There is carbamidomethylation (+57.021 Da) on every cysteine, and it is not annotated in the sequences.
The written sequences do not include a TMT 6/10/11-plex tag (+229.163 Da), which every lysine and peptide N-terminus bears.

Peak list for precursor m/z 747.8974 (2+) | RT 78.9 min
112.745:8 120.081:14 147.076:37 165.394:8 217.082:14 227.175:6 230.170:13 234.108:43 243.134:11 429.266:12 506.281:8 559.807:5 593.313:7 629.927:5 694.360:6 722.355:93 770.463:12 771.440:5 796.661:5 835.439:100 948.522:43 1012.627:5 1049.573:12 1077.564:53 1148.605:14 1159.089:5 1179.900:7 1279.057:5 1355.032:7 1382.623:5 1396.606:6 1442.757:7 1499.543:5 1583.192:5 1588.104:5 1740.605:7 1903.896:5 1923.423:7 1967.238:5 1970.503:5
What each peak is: 147.076 y1 +Q; 234.108 y2 +S; 506.281 b2 +FE; 593.313 b3 +S; 722.355 b4 +E; 835.439 b5 +I; 948.522 b6 +L; 1077.564 b7 +E; 1148.605 b8 +A; 217.082 y2-NH3; 694.360 a4; 1049.573 a7; 227.175 IL internal; 243.134 EI internal; 120.081 immonium F; 230.170 intact tag
Rank 1: FESEILEAISQ
ID confidence: very high
Modifications: only the fixed ones
Monoisotopic mass: 1493.7816 Da
Precursor mass error: -0.9 ppm
Share of listed intensity explained: 76%
Bonds covered: 9 of 10
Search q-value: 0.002
Peptide ends: one end was not made by the enzyme

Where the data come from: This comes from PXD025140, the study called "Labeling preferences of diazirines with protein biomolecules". Species: Homo sapiens. The sample: strain: SK-N-SH; material: cells; extract: streptavidin enrichment of probe-labelled proteins, tryptic peptides; fraction: fraction 3. Proteolysis: trypsin. The peptide ions were fragmented by HCD; the mass spectrometer was Orbitrap Fusion.